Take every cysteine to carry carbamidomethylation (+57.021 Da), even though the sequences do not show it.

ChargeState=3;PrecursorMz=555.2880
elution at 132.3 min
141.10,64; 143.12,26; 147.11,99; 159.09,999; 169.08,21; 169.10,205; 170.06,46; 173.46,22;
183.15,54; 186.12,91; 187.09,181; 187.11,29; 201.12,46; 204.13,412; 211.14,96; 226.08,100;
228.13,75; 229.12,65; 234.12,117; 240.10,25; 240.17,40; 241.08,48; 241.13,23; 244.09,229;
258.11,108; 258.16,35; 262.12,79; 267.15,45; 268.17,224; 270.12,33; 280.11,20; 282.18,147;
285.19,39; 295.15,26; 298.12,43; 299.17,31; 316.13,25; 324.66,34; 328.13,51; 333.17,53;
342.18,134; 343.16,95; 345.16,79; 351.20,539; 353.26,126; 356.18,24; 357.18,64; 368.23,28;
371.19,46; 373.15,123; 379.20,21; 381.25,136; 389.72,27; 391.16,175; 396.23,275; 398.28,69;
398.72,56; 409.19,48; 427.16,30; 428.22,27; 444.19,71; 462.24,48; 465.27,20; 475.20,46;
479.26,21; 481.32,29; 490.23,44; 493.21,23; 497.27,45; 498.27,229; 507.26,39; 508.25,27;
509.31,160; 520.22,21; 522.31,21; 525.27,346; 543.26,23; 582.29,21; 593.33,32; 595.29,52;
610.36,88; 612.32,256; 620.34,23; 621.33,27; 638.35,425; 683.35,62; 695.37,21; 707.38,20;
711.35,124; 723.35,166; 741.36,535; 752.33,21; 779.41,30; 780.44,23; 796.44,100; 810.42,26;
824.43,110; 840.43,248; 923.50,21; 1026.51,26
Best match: IPAVQEWVENFFGK (near certain)
Monoisotopic mass: 1662.8406 Da; Cleavages seen: 12 of 13; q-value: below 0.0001; Protein: Chaperone protein DnaK (dnaK, Q8RH05); Residues: 317-330; Organism: Fusobacterium nucleatum; Neutral mass: 1662.842 Da; Residues the ladder does not order: I1-P2
Ions assigned:
147.11,y1+ +K
204.13,y2+ +G
351.20,y3+ +F
498.27,y4+ +F
612.32,y5+ +N
741.36,y6+ +E
840.43,y7+ +V
1026.51,y8+ +W
211.14,b2+ +IP
282.18,b3+ +A
381.25,b4+ +V
509.31,b5+ +Q
638.35,b6+ +E
824.43,b7+ +W
923.50,b8+ +V
186.12,y2-H2O+
187.11,y2-NH3+
595.29,y5-NH3+
723.35,y6-H2O+
620.34,b6-H2O+
621.33,b6-NH3+
183.15,a2+
353.26,a4+
481.32,a5+
610.36,a6+
796.44,a7+
141.10,PA-CO internal
169.10,PA internal
201.12,VE-CO internal
226.08,EN-H2O internal
228.13,VQ internal
229.12,VE internal
234.12,NF-CO internal
240.10,QE-H2O internal
244.09,EN internal
258.11,QE internal
262.12,NF internal
267.15,FF-CO internal
268.17,PAV internal
295.15,FF internal
298.12,EW-H2O internal
299.17,AVQ internal
316.13,EW internal
343.16,VEN internal
357.18,VQE internal
373.15,ENF-H2O internal
391.16,ENF internal
396.23,PAVQ internal
409.19,NFF internal
428.22,AVQE internal
444.19,QEW internal
490.23,VENF internal
525.27,PAVQE internal
543.26,VQEW internal
711.35,PAVQEW internal
159.09,imm. W

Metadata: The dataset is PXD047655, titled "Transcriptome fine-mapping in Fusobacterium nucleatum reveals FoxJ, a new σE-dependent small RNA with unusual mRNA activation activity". Sample source (organism): Fusobacterium nucleatum subsp. nucleatum ATCC 23726. Sample details: strain: ATCC 23726; material: cells; genome: NZ_CP028109.1. The peptides come from proteins digested with trypsin. Acquisition: HCD on Orbitrap Fusion.